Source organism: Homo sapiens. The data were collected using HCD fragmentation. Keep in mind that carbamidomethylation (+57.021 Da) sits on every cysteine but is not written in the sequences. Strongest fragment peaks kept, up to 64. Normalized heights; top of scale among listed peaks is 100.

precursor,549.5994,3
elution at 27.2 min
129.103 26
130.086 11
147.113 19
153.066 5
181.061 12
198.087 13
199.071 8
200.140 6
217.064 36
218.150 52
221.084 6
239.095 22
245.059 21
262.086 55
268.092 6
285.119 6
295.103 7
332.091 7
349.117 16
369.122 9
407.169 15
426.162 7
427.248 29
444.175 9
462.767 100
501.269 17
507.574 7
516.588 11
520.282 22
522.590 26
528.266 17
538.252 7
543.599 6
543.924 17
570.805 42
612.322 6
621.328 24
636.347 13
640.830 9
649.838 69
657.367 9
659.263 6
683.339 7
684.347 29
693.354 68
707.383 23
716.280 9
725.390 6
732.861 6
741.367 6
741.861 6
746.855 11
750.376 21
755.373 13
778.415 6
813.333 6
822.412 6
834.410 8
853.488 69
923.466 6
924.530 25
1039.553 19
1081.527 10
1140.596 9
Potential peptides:
1. M(+15.99)NSGTTDAPVRPGEAK | 0.99
Mods: oxidation on M1; Precursor error: +2.1 ppm; Share of listed intensity explained: 74%
Annotated peaks: 147.113 is y1 | 218.150 is y2 | 501.269 is y5 | 657.367 is y6 | 853.488 is y8 | 427.248 is y8++ | 924.530 is y9 | 462.767 is y9++ | 1039.553 is y10 | 520.282 is y10++ | 1140.596 is y11 | 570.805 is y11++ | 621.328 is y12++ | 649.838 is y13++ | 693.354 is y14++ | 750.376 is y15++ | 262.086 is b2 | 349.117 is b3 | 129.103 is y1-H2O | 130.086 is y1-NH3 | 200.140 is y2-H2O | 612.322 is y12-H2O++ | 640.830 is y13-H2O++ | 684.347 is y14-H2O++ | 741.367 is y15-H2O++ | 741.861 is y15-NH3++ | 198.087 is b2-CH4SO | 245.059 is b2-NH3 | 285.119 is b3-CH4SO | 332.091 is b3-NH3 | 659.263 is b7-CH4SO | 528.266 is precursor-CH4SO+++ | 543.599 is precursor-H2O+++ | 543.924 is precursor-NH3+++ | 636.347 is internal PVRPGE